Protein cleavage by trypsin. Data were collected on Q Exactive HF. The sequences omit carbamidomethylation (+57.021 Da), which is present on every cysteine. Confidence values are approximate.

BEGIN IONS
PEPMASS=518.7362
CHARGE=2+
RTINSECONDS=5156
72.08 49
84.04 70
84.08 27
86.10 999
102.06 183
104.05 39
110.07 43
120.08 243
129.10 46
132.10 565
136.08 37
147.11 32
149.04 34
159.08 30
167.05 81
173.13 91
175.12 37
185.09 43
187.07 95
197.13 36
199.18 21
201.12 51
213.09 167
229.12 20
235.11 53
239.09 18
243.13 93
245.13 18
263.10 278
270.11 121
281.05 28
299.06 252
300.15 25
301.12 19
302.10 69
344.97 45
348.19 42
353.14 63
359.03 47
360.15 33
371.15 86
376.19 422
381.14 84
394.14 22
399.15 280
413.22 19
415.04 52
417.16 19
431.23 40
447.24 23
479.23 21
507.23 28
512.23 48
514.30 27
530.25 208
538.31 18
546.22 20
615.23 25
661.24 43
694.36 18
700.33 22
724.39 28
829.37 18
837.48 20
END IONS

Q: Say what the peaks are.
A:
132.10,y1
530.25,y5
263.10,b2
376.19,b3
507.23,b4
243.13,y2-H2O
300.15,y3-H2O
512.23,y5-H2O
235.11,a2
348.19,a3
479.23,a4
159.08,GE-CO internal
185.09,PD-CO internal
187.07,GE internal
201.12,DL-CO internal
213.09,PD internal
229.12,DL internal
245.13,LM internal
270.11,PDG internal
302.10,DGE internal
399.15,PDGE internal
84.04,Imm-E-H2O
86.10,Imm-L/I
102.06,Imm-E
104.05,Imm-M
120.08,Imm-F

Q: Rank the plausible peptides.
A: FDLMPDGEL
Confidence: probable

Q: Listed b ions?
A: b2, b3 and b4.